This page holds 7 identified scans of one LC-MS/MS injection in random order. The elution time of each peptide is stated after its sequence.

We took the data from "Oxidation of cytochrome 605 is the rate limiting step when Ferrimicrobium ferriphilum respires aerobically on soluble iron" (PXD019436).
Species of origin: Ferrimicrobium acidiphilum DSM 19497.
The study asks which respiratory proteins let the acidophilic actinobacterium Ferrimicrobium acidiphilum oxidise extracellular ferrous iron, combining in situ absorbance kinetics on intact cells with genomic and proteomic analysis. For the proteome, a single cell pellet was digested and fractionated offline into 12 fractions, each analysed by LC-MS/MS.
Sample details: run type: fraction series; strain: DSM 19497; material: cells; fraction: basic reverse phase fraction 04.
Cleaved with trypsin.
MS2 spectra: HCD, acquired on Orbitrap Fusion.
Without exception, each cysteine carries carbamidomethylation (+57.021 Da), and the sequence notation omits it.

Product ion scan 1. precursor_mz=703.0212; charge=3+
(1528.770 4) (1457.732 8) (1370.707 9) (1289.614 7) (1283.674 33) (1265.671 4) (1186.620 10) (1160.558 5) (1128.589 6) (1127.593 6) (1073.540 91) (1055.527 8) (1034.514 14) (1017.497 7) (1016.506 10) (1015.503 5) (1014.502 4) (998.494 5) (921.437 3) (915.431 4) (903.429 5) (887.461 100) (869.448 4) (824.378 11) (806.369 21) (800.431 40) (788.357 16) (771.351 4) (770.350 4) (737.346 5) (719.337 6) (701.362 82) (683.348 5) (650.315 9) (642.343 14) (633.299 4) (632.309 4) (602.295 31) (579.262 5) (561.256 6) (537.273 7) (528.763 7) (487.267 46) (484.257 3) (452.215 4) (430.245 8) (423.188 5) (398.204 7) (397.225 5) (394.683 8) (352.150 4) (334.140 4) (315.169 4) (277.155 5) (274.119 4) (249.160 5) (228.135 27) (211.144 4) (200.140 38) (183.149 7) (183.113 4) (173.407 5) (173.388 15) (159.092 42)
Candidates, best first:
  NLSTYASSPIWSVVDGPWK (prob. 99%)
Ion assignments:
(1528.770 4)[y14] (1457.732 8)[y13] (1370.707 9)[y12] (1289.614 7)[b12-H2O] (1283.674 33)[y11] (1265.671 4)[y11-H2O] (1186.620 10)[y10] (1160.558 5)[n/a] (1128.589 6)[n/a] (1127.593 6)[n/a] (1073.540 91)[y9] (1055.527 8)[y9-H2O] (1034.514 14)[b10] (1017.497 7)[b10-NH3] (1016.506 10)[b10-H2O] (1015.503 5)[n/a] (1014.502 4)[n/a] (998.494 5)[n/a] (921.437 3)[b9] (915.431 4)[n/a] (903.429 5)[n/a] (887.461 100)[y8] (869.448 4)[y8-H2O] (824.378 11)[b8] (806.369 21)[b8-H2O] (800.431 40)[y7] (788.357 16)[n/a] (771.351 4)[n/a] (770.350 4)[n/a] (737.346 5)[b7] (719.337 6)[b7-H2O] (701.362 82)[y6] (683.348 5)[y6-H2O] (650.315 9)[b6] (642.343 14)[y11²⁺] (633.299 4)[n/a] (632.309 4)[b6-H2O] (602.295 31)[y5] (579.262 5)[n/a] (561.256 6)[n/a] (537.273 7)[y9²⁺] (528.763 7)[y9-NH3²⁺] (487.267 46)[y4] (484.257 3)[internal-SPIW] (452.215 4)[n/a] (430.245 8)[y3] (423.188 5)[internal-STYA] (398.204 7)[b4-H2O] (397.225 5)[internal-PIW] (394.683 8)[n/a] (352.150 4)[internal-STY] (334.140 4)[internal-STY-H2O] (315.169 4)[b3] (277.155 5)[n/a] (274.119 4)[internal-WS] (249.160 5)[n/a] (228.135 27)[b2] (211.144 4)[internal-PI] (200.140 38)[a2] (183.149 7)[internal-PI-CO] (183.113 4)[n/a] (173.407 5)[n/a] (173.388 15)[n/a] (159.092 42)[immonium W]
tR = 45.9 min

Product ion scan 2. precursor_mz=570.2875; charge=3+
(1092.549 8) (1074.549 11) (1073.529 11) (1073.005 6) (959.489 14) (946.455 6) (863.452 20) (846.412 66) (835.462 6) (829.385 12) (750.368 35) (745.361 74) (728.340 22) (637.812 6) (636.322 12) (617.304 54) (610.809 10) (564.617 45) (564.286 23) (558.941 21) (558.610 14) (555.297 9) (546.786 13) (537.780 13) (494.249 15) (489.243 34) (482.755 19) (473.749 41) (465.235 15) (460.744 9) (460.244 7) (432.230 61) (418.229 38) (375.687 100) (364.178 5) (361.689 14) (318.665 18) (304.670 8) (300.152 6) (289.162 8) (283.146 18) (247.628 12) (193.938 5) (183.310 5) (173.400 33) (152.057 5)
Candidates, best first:
  AREHAANLTQQAENR (prob. 99%)
Ion assignments:
(1092.549 8)[b10] (1074.549 11)[b10-H2O] (1073.529 11)[y9] (1073.005 6)[n/a] (959.489 14)[y8] (946.455 6)[n/a] (863.452 20)[b8] (846.412 66)[y7] (835.462 6)[a8] (829.385 12)[y7-NH3] (750.368 35)[b7] (745.361 74)[y6] (728.340 22)[y6-NH3] (637.812 6)[b12-NH3²⁺] (636.322 12)[b6] (617.304 54)[y5] (610.809 10)[b11²⁺] (564.617 45)[precursor-NH3³⁺] (564.286 23)[precursor-H2O³⁺] (558.941 21)[n/a] (558.610 14)[n/a] (555.297 9)[n/a] (546.786 13)[b10²⁺] (537.780 13)[b10-H2O²⁺] (494.249 15)[b4] (489.243 34)[y4] (482.755 19)[b9²⁺] (473.749 41)[b9-H2O²⁺] (465.235 15)[n/a] (460.744 9)[n/a] (460.244 7)[n/a] (432.230 61)[b8²⁺] (418.229 38)[n/a] (375.687 100)[b7²⁺] (364.178 5)[y6-H2O²⁺] (361.689 14)[n/a] (318.665 18)[b6²⁺] (304.670 8)[n/a] (300.152 6)[y5-H2O²⁺] (289.162 8)[y2] (283.146 18)[b5²⁺] (247.628 12)[b4²⁺] (193.938 5)[n/a] (183.310 5)[n/a] (173.400 33)[n/a] (152.057 5)[n/a]
tR = 17.4 min

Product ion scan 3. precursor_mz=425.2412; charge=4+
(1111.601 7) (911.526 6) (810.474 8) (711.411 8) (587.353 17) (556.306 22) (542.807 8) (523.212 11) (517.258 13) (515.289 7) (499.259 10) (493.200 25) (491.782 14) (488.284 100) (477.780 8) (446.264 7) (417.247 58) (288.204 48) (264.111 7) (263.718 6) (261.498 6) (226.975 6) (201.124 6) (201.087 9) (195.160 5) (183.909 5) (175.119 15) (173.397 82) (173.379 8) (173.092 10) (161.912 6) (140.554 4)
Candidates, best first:
  KEEKPVVTAEVAELR (prob. 99%)
Ion assignments:
(1111.601 7)[b10] (911.526 6)[b8] (810.474 8)[b7] (711.411 8)[b6] (587.353 17)[y5] (556.306 22)[b10²⁺] (542.807 8)[n/a] (523.212 11)[n/a] (517.258 13)[n/a] (515.289 7)[b4] (499.259 10)[n/a] (493.200 25)[n/a] (491.782 14)[b9²⁺] (488.284 100)[y4] (477.780 8)[n/a] (446.264 7)[n/a] (417.247 58)[y3] (288.204 48)[y2] (264.111 7)[n/a] (263.718 6)[n/a] (261.498 6)[n/a] (226.975 6)[n/a] (201.124 6)[internal-VT] (201.087 9)[internal-AE] (195.160 5)[n/a] (183.909 5)[n/a] (175.119 15)[y1] (173.397 82)[n/a] (173.379 8)[n/a] (173.092 10)[internal-TA] (161.912 6)[n/a] (140.554 4)[n/a]
tR = 26.1 min

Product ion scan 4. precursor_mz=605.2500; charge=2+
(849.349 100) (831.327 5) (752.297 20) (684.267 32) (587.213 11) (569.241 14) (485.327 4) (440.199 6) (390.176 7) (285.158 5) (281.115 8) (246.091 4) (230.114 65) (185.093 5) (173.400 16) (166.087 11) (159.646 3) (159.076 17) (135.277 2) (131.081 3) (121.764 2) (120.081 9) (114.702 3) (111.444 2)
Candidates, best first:
  SAAMPPGGMEDF (prob. 99%)
Ion assignments:
(849.349 100)[y8] (831.327 5)[y8-H2O] (752.297 20)[y7] (684.267 32)[n/a] (587.213 11)[internal-PGGMED] (569.241 14)[internal-PPGGME] (485.327 4)[n/a] (440.199 6)[b5-H2O] (390.176 7)[n/a] (285.158 5)[n/a] (281.115 8)[y2] (246.091 4)[internal-GGM] (230.114 65)[b3] (185.093 5)[n/a] (173.400 16)[n/a] (166.087 11)[y1] (159.646 3)[n/a] (159.076 17)[b2] (135.277 2)[n/a] (131.081 3)[a2] (121.764 2)[n/a] (120.081 9)[immonium F] (114.702 3)[n/a] (111.444 2)[n/a]
tR = 35.7 min

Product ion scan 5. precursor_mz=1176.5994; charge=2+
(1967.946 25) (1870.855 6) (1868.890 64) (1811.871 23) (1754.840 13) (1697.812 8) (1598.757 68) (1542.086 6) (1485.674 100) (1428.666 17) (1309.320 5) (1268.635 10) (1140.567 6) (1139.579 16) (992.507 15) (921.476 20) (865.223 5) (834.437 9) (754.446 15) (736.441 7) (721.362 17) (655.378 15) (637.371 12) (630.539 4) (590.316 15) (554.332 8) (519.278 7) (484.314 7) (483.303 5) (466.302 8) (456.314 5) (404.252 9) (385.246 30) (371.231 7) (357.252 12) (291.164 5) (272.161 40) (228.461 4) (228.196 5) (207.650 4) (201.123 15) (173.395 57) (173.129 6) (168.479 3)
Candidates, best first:
  TVAIVGGGVIGCEFASLMADLGSK (prob. 99%)
Ion assignments:
(1967.946 25)[y20] (1870.855 6)[n/a] (1868.890 64)[y19] (1811.871 23)[y18] (1754.840 13)[y17] (1697.812 8)[y16] (1598.757 68)[y15] (1542.086 6)[n/a] (1485.674 100)[y14] (1428.666 17)[y13] (1309.320 5)[n/a] (1268.635 10)[n/a] (1140.567 6)[n/a] (1139.579 16)[y11] (992.507 15)[y10] (921.476 20)[y9] (865.223 5)[n/a] (834.437 9)[y8] (754.446 15)[b9] (736.441 7)[b9-H2O] (721.362 17)[y7] (655.378 15)[b8] (637.371 12)[b8-H2O] (630.539 4)[n/a] (590.316 15)[y6] (554.332 8)[n/a] (519.278 7)[y5] (484.314 7)[b5] (483.303 5)[n/a] (466.302 8)[b5-H2O] (456.314 5)[n/a] (404.252 9)[y4] (385.246 30)[b4] (371.231 7)[n/a] (357.252 12)[a4] (291.164 5)[y3] (272.161 40)[b3] (228.461 4)[n/a] (228.196 5)[n/a] (207.650 4)[n/a] (201.123 15)[b2] (173.395 57)[n/a] (173.129 6)[a2] (168.479 3)[n/a]
tR = 53.9 min

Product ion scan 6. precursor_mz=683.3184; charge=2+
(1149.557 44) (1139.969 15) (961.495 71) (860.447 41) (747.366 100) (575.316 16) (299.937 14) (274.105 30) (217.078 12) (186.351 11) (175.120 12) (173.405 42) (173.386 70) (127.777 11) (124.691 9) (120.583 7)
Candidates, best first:
  SEGMTLGDTIADR (prob. 99%)
Ion assignments:
(1149.557 44)[y11] (1139.969 15)[n/a] (961.495 71)[y9] (860.447 41)[y8] (747.366 100)[y7] (575.316 16)[y5] (299.937 14)[n/a] (274.105 30)[b3] (217.078 12)[b2] (186.351 11)[n/a] (175.120 12)[y1] (173.405 42)[n/a] (173.386 70)[n/a] (127.777 11)[n/a] (124.691 9)[n/a] (120.583 7)[n/a]
tR = 30.0 min

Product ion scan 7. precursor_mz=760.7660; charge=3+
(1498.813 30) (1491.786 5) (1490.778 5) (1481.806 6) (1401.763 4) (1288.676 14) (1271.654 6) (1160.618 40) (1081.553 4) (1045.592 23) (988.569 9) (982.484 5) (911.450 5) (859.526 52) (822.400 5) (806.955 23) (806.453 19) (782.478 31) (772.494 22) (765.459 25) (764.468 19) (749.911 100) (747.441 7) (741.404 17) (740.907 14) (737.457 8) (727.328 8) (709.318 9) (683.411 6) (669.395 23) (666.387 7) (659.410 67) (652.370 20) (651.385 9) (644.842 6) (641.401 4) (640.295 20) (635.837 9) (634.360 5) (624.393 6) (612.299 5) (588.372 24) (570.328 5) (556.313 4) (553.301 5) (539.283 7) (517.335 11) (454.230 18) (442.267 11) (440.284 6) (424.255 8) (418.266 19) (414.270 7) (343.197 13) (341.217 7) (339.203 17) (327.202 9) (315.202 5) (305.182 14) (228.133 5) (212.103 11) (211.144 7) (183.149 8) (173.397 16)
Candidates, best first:
  GTALVNLIPLQDGESIAAVLGTK (prob. 99%)
Ion assignments:
(1498.813 30)[y15] (1491.786 5)[b15-H2O 13C] (1490.778 5)[b15-H2O] (1481.806 6)[n/a] (1401.763 4)[y14] (1288.676 14)[y13] (1271.654 6)[y13-NH3] (1160.618 40)[y12] (1081.553 4)[n/a] (1045.592 23)[y11] (988.569 9)[y10] (982.484 5)[n/a] (911.450 5)[n/a] (859.526 52)[y9] (822.400 5)[n/a] (806.955 23)[y16²⁺ 13C] (806.453 19)[y16²⁺] (782.478 31)[b8] (772.494 22)[y8] (765.459 25)[b8-NH3] (764.468 19)[b8-H2O] (749.911 100)[y15²⁺] (747.441 7)[n/a] (741.404 17)[y15-NH3²⁺] (740.907 14)[y15-H2O²⁺] (737.457 8)[n/a] (727.328 8)[n/a] (709.318 9)[n/a] (683.411 6)[n/a] (669.395 23)[b7] (666.387 7)[n/a] (659.410 67)[y7] (652.370 20)[b7-NH3] (651.385 9)[b7-H2O] (644.842 6)[y13²⁺] (641.401 4)[y7-H2O] (640.295 20)[internal-PLQDGE] (635.837 9)[y13-H2O²⁺] (634.360 5)[n/a] (624.393 6)[n/a] (612.299 5)[n/a] (588.372 24)[y6] (570.328 5)[n/a] (556.313 4)[b6] (553.301 5)[n/a] (539.283 7)[b6-NH3] (517.335 11)[y5] (454.230 18)[internal-PLQD] (442.267 11)[b5] (440.284 6)[internal-LVNL] (424.255 8)[b5-H2O] (418.266 19)[y4] (414.270 7)[a5] (343.197 13)[b4] (341.217 7)[internal-NLI] (339.203 17)[internal-PLQ] (327.202 9)[internal-LVN] (315.202 5)[a4] (305.182 14)[y3] (228.133 5)[internal-NL] (212.103 11)[b3-H2O] (211.144 7)[internal-IP] (183.149 8)[internal-IP-CO] (173.397 16)[n/a]
tR = 48.7 min